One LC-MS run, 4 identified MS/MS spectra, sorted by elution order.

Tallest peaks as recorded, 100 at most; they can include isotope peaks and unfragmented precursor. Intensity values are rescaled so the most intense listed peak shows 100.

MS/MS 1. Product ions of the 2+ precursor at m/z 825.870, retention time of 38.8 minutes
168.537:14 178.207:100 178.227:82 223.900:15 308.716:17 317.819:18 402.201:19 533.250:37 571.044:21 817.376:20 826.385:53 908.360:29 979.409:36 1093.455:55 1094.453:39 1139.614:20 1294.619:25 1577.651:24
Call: DSLK[GG]NANTC[Carbamidomethyl]PTC[Carbamidomethyl]R
Conf.: highly likely
Lower-ranked matches: -
PTMs: a diglycine remnant of ubiquitin on K4, carbamidomethylation on C9 and carbamidomethylation on C12
Elemental formula: C63H107N23O25S2
Cleavages seen: 4 of 12
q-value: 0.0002
Identified fragments:
533.250 y4
908.360 y7
979.409 y8
1093.455 y9
1094.453 y9 iso1

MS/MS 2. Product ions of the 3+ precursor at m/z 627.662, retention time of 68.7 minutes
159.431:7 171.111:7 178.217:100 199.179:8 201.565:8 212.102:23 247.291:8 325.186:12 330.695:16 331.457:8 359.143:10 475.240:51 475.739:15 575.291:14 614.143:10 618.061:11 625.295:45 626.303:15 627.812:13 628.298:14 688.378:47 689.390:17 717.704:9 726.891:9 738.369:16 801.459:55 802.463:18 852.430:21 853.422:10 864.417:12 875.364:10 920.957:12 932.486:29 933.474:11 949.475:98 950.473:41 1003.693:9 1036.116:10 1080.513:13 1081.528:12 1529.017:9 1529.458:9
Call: FK[GG]GQILMPNIGYGSNK
Conf.: highly likely
Lower-ranked matches: -
PTMs: a diglycine remnant of ubiquitin on K2
Elemental formula: C84H133N23O24S
Cleavages seen: 7 of 15
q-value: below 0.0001
Identified fragments:
171.111 int. IG
212.102 int. PN
325.186 int. PNI
475.240 y9^2
475.739 y9^2 iso1
575.291 b4
625.295 y6
626.303 y6 iso1
688.378 b5
738.369 y7
801.459 b6
802.463 b6 iso1
852.430 y8
949.475 y9
950.473 y9 iso1
1080.513 y10

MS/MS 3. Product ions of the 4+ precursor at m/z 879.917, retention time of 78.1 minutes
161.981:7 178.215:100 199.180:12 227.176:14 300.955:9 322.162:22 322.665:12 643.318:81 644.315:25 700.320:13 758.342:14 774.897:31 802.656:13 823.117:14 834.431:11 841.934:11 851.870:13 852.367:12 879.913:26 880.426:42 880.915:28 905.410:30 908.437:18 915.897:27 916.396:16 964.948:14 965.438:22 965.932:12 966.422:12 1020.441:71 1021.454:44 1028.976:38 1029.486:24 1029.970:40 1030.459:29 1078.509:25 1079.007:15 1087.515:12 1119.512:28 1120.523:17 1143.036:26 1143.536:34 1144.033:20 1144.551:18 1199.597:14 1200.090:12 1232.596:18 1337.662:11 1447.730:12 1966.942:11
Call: LLPERK[GG]EVEETDEMDQVELVDFDPNQER
Conf.: highly likely
Lower-ranked matches: -
PTMs: a diglycine remnant of ubiquitin on K6
Elemental formula: C148H234N40O57S
Cleavages seen: 10 of 27
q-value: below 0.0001
Identified fragments:
199.180 a2
227.176 b2
322.162 y5^2
322.665 y5^2 iso1
643.318 y5
758.342 y6
879.913 prec^4
905.410 y7
964.948 b15^2
1020.441 y8
1028.976 b16^2
1029.486 b16^2 iso1
1078.509 b17^2
1079.007 b17^2 iso1
1119.512 y9
1120.523 y9 iso1
1143.036 b18^2
1143.536 b18^2 iso1
1144.033 b18^2 iso2
1199.597 b19^2
1200.090 b19^2 iso1
1232.596 y10

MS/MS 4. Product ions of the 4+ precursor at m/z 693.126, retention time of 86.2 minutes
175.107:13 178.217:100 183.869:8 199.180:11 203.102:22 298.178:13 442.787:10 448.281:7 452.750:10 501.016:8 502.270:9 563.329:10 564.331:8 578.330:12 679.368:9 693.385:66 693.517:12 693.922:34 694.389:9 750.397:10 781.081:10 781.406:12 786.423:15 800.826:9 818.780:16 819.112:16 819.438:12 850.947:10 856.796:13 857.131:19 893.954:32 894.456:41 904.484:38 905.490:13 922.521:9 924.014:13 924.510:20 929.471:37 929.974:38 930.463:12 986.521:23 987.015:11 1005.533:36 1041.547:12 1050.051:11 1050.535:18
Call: TTLLK[GG]QLASEDISHITPTQGFNIK
Conf.: highly likely
Lower-ranked matches: -
PTMs: a diglycine remnant of ubiquitin on K5
Elemental formula: C122H201N33O40
Cleavages seen: 10 of 23
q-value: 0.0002
Identified fragments:
175.107 a2
203.102 b2
298.178 b3-18
452.750 y8^2
578.330 y5
750.397 b20^3
781.081 y20^3
818.780 y21^3
819.112 y21^3 iso1
893.954 y16^2
894.456 y16^2 iso1
904.484 y8
905.490 y8 iso1
924.510 b16-18^2
929.471 y17^2
929.974 y17^2 iso1
1005.533 y9
1041.547 y19-17^2
1050.051 y19^2

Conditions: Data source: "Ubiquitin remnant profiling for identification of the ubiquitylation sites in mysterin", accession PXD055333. Source organism: Homo sapiens. Recorded for this sample: strain: HEK293T; material: cells; extract: K-ε-GG ubiquitin remnant peptide enrichment. The peptides result from digestion with trypsin. Mass spectrometer: Orbitrap Fusion Lumos. Fragmentation method: HCD.